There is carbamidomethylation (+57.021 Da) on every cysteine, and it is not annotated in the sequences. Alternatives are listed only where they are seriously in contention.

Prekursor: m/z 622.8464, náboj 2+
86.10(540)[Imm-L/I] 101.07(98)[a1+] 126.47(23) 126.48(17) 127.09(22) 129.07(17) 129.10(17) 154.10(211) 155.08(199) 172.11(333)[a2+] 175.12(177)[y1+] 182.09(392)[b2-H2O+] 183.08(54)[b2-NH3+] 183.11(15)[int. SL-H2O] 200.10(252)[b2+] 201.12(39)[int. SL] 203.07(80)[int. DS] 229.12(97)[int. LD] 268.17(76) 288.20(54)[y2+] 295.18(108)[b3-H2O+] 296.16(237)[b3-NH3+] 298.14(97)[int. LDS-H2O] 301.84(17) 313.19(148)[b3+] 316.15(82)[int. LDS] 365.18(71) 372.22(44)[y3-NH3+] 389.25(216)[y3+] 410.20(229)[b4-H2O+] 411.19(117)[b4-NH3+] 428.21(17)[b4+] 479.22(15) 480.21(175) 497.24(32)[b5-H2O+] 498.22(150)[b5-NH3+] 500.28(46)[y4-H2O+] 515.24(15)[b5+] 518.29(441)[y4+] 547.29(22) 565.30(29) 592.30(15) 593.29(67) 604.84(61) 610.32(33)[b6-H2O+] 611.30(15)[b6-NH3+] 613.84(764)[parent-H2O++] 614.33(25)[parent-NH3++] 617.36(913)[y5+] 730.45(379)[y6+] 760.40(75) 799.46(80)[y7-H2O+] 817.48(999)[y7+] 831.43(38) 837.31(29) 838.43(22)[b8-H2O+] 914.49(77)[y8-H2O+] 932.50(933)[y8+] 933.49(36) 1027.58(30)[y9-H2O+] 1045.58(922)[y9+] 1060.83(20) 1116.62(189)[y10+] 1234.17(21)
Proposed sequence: QALDSLVETLR
Confidence in the match: 0.99
Mods: none; Elemental formula: C53H93N15O19; Monoisotopic mass: 1243.6772 Da; Share of listed intensity explained: 88%; Backbone bonds with an ion: 10 of 10; Stretches of unproven order: none

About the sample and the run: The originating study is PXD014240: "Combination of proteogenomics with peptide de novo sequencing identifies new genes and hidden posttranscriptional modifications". Source species: Sordaria macrospora. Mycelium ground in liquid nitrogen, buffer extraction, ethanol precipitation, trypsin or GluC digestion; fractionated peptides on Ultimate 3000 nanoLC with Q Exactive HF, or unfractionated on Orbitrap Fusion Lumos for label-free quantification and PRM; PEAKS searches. Sample details: strain: R19027 (wild type); genotype: wild type; genome: PRJNA391581; material: mycelium; time: 7 days; medium: BMM liquid medium; method: trypsin digestion, pH 8. Protease used: trypsin.